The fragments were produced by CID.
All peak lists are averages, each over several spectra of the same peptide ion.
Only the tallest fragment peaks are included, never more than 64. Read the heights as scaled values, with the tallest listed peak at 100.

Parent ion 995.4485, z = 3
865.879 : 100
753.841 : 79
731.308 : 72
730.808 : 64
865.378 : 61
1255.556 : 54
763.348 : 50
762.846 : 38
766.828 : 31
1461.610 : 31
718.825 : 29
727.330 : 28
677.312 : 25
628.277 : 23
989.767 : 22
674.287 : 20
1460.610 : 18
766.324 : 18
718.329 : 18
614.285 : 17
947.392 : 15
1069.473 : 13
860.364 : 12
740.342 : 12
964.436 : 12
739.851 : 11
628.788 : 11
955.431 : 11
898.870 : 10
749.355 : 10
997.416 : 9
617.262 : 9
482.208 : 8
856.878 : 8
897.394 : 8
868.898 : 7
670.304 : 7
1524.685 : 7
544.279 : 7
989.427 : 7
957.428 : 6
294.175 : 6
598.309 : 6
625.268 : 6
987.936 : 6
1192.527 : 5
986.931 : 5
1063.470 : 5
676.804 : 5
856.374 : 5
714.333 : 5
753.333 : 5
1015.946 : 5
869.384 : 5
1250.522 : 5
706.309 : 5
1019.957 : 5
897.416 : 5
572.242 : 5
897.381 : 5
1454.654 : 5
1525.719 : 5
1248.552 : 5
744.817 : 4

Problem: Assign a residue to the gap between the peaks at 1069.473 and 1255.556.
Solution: Here the gap is 186.083, a match for tryptophan (W) with its residue mass of 186.079.

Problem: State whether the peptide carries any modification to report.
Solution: Yep: carbamidomethylation on C25.

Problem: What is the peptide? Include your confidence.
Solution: LGQTSHETTGGWPTAPDGPFSWGYC(+57.02)FK
Reliability: 99%
Close rivals: none

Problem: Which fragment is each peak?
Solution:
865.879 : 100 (y15 2+ M+1)
753.841 : 79 (b15-H2O 2+)
731.308 : 72 (y12 2+ M+1)
730.808 : 64 (y12 2+)
865.378 : 61 (y15 2+)
1255.556 : 54 (b12)
763.348 : 50 (b15 2+ M+1)
762.846 : 38 (b15 2+)
766.828 : 31 (y13 2+ M+1)
1461.610 : 31 (y12 M+1)
718.825 : 29 (b14-NH3 2+)
727.330 : 28 (b14 2+)
677.312 : 25 (?)
628.277 : 23 (b12 2+)
989.767 : 22 (precursor-NH3 3+)
674.287 : 20 (y5)
1460.610 : 18 (y12)
766.324 : 18 (y13 2+)
718.329 : 18 (b14-H2O 2+)
614.285 : 17 (?)
947.392 : 15 (y7)
1069.473 : 13 (b11)
860.364 : 12 (y6)
740.342 : 12 (?)
964.436 : 12 (?)
739.851 : 11 (?)
628.788 : 11 (b12 2+ M+1)
955.431 : 11 (b9)
898.870 : 10 (?)
749.355 : 10 (?)
997.416 : 9 (?)
617.262 : 9 (y4)
482.208 : 8 (?)
856.878 : 8 (y15-H2O 2+ M+1)
897.394 : 8 (b18 2+)
868.898 : 7 (b17 2+)
670.304 : 7 (?)
1524.685 : 7 (b15)
544.279 : 7 (?)
989.427 : 7 (precursor-H2O 3+)
957.428 : 6 (?)
294.175 : 6 (y2)
598.309 : 6 (?)
625.268 : 6 (?)
987.936 : 6 (?)
1192.527 : 5 (?)
986.931 : 5 (y17 2+)
1063.470 : 5 (?)
676.804 : 5 (b13 2+)
856.374 : 5 (y15-H2O 2+)
714.333 : 5 (?)
753.333 : 5 (b7)
1015.946 : 5 (?)
869.384 : 5 (?)
1250.522 : 5 (?)
706.309 : 5 (?)
1019.957 : 5 (?)
897.416 : 5 (?)
572.242 : 5 (?)
897.381 : 5 (?)
1454.654 : 5 (?)
1525.719 : 5 (?)
1248.552 : 5 (y10)
744.817 : 4 (?)

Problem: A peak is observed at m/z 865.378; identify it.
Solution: m/z 865.378 corresponds to y15 2+, i.e. the last 15 residues (PTAPDGPFSWGYCFK), charge 2+.

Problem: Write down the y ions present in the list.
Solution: y2, y4, y5, y6, y7, y10, y12, y13, y15 and y17.

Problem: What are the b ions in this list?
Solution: b7, b9, b11, b12, b13, b14, b15, b17 and b18.